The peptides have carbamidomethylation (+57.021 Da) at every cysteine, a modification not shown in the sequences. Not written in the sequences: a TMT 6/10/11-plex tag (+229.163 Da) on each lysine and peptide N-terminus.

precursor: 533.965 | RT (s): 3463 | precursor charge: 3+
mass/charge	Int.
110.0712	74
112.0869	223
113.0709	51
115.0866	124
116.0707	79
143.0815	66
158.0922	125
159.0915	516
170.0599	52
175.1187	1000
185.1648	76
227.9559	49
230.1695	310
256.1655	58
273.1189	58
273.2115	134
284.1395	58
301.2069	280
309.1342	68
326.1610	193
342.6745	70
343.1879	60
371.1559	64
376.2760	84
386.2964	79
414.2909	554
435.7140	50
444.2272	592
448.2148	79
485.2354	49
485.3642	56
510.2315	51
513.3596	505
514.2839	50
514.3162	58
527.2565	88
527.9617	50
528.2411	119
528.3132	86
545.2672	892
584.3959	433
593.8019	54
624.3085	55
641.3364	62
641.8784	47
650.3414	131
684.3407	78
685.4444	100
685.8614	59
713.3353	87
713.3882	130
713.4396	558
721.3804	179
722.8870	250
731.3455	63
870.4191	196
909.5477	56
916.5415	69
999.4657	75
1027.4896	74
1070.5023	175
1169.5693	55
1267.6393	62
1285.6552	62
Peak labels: 112.09 Imm-R-NH3, 158.09 y(1)-NH3, 159.09 Imm-W, 175.12 y(1), 230.17 whole tag, 273.12 y(2)-NH3, 273.21 a(1), 301.21 b(1), 342.67 y(6)-NH3++, 343.19 internal-WR, 371.16 internal-PTGD, 386.30 a(2), 414.29 b(2), 435.71 y(7)-NH3++, 444.23 y(7)++, 448.21 y(4), 485.36 a(3), 513.36 b(3), 527.26 y(5)-H2O, 527.96 p-H2O+++, 528.24 y(5)-NH3, 528.31 b(7)++, 545.27 y(5), 584.40 b(4), 593.80 y(10)++, 641.34 y(11)-H2O++, 650.34 y(11)++, 684.34 y(6)-NH3, 685.44 a(5), 713.39 b(11)++, 713.44 b(5), 870.42 y(7)-NH3, 999.47 y(8)-NH3, 1070.50 y(9)-NH3, 1169.57 y(10)-NH3
Best match: ALVAEWRPTGDR, 0.99
Mods: only the fixed ones; Calculated mass: 1598.8732 Da; Intensity explained: 78%; Source protein: DNA damage-binding protein 1 (pic, Q9XYZ5); Protein's organism: Drosophila melanogaster; Measured neutral mass: 1598.873 Da

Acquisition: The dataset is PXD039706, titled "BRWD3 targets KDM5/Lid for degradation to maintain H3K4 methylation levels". The biological source of the sample is Drosophila melanogaster. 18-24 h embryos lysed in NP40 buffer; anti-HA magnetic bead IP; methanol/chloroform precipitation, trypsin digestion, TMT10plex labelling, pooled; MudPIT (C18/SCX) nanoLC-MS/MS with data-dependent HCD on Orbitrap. The protease here was trypsin. Tandem mass spectra were obtained on Orbitrap Fusion by means of HCD fragmentation.